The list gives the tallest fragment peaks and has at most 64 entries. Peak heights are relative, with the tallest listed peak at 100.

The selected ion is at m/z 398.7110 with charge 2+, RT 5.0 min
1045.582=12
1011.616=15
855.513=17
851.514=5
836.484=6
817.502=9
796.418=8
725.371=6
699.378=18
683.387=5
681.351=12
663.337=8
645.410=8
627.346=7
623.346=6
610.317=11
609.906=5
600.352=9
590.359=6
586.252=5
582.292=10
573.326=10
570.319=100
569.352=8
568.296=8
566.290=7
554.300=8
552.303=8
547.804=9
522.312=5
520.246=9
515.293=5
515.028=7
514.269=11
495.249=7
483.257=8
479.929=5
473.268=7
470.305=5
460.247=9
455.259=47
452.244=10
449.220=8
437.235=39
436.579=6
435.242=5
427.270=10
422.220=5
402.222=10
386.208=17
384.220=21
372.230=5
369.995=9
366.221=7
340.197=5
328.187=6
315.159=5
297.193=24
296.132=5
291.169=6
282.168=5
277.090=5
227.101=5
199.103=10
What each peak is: 473.268 is y(5)+, 570.319 is y(6)+ +P, 227.101 is b(2)+ +PE, 610.317 is b(6)+, 681.351 is b(7)+ +A, 384.220 is y(4)-H2O+, 455.259 is y(5)-H2O+, 663.337 is b(7)-H2O+, 796.418 is p+
Peptide call: PEPAKSAP 0.99
Modifications: none | Chemical formula: C35H57N9O12 | Theoretical neutral mass: 795.4127 Da | Precursor error: -6.5 ppm | Share of listed intensity explained: 31% | Measured neutral mass: 795.407 Da | Peptide ends: one end was not made by the enzyme

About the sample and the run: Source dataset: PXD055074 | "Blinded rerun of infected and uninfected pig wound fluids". Sampled organism(s): Sus scrofa domesticus. Sample conditions: material: wound fluid from dressing; time: 24 hours post infection (day 1); extract: endogenous peptides (30 kDa filtrate). For digestion, trypsin was used. Spectra from timsTOF HT.